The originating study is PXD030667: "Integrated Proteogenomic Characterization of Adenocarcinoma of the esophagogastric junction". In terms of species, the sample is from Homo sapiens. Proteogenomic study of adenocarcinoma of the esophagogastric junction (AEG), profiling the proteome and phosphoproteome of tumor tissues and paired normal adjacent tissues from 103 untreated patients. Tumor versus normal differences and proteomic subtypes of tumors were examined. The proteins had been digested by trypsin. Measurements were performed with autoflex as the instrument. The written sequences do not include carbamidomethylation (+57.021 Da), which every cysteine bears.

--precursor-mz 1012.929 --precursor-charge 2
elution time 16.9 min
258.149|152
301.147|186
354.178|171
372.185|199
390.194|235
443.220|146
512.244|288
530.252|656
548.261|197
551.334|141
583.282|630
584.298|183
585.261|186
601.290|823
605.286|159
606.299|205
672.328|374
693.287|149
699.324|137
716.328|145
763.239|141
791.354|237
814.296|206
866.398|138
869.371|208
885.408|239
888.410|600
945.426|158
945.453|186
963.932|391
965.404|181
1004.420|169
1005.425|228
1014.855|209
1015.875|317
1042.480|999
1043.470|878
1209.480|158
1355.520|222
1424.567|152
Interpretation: ASAAAASAASGS(+79.97)PGPGEGSAGGEK - moderate, 70%; or ASAAAASAAS(+79.97)GSPGPGEGSAGGEK - very low, 25%
The fragments leave the site open.
Protein match: Transcription intermediary factor 1-beta (TRIM28, Q13263) | Neutral mass: 2023.843 Da
Fragment ions, assuming the first:
- y_4, 390.194
- y_6, 548.261
- y_7, 605.286
- y_9, 791.354
- y_10, 888.410
- y_11, 945.426
- y_12, 1042.480
- y_13, 1209.480
- y_16, 1424.567
- b_4, 301.147
- b_5, 372.185
- b_6, 443.220
- b_7, 530.252
- b_8, 601.290
- b_9, 672.328
- y_2-H2O, 258.149
- y_8-H2O, 716.328
- y_17-H3PO4++, 699.324
- b_5-H2O, 354.178
- b_7-H2O, 512.244
- b_8-H2O, 583.282
- b_12-H3PO4, 885.408
- precursor-H3PO4++, 963.932
- precursor-NH3++, 1004.420